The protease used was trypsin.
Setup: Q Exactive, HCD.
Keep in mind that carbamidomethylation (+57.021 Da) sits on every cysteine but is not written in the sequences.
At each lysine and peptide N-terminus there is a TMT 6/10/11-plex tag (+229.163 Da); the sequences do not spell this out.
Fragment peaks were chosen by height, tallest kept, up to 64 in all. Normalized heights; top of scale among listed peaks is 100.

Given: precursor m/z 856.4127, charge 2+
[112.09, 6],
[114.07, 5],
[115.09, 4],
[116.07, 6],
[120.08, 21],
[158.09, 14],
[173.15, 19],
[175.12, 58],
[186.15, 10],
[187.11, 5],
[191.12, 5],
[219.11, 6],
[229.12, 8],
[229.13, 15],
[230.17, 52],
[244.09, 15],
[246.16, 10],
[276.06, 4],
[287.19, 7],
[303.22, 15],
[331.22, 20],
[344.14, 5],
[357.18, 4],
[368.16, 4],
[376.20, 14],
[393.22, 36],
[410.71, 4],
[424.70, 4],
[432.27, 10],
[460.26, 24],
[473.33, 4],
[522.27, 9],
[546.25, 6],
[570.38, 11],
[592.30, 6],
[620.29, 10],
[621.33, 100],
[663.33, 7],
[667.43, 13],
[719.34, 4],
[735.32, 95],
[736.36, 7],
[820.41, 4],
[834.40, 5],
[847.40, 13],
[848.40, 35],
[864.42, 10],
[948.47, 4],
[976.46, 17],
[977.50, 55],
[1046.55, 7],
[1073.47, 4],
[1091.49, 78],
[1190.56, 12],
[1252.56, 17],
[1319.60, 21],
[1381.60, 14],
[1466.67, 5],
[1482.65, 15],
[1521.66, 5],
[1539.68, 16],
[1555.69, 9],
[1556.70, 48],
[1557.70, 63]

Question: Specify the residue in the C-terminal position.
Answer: It is arginine (R).

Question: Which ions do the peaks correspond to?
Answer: 175.12 is y1 +R, 246.16 is y2 +A, 393.22 is y3 +F, 522.27 is y4 +E, 621.33 is y5 +V, 736.36 is y6 +D, 864.42 is y7 +Q, 977.50 is y8 +I, 1252.56 is y10 +CD, 1381.60 is y11 +E, 331.22 is b1 +T, 460.26 is b2 +E, 620.29 is b3 +C, 735.32 is b4 +D, 848.40 is b5 +I, 976.46 is b6 +Q, 1091.49 is b7 +D, 1190.56 is b8 +V, 1319.60 is b9 +E, 1466.67 is b10 +F, 158.09 is y1-NH3, 229.13 is y2-NH3, 376.20 is y3-NH3, 719.34 is y6-NH3, 1073.47 is b7-H2O, 303.22 is a1, 432.27 is a2, 592.30 is a3, 820.41 is a5, 948.47 is a6, 847.40 is p-H2O++, 191.12 is int(FA-CO), 219.11 is int(FA), 229.12 is int(DI), 244.09 is int(QD), 276.06 is int(CD), 344.14 is int(DVE), 357.18 is int(DIQ), 112.09 is Imm-R-NH3, 120.08 is Imm-F, 230.17 is intact tag

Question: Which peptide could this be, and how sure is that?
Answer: {"TECDIQDVEFAR": "near certain"}

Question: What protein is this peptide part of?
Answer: Coronin-7 (Coro7, O35828), residues 785 to 796.

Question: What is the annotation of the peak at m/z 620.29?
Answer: The peak at m/z 620.29 is assigned to b3, which represents the first 3 residues (TEC), charge 1+.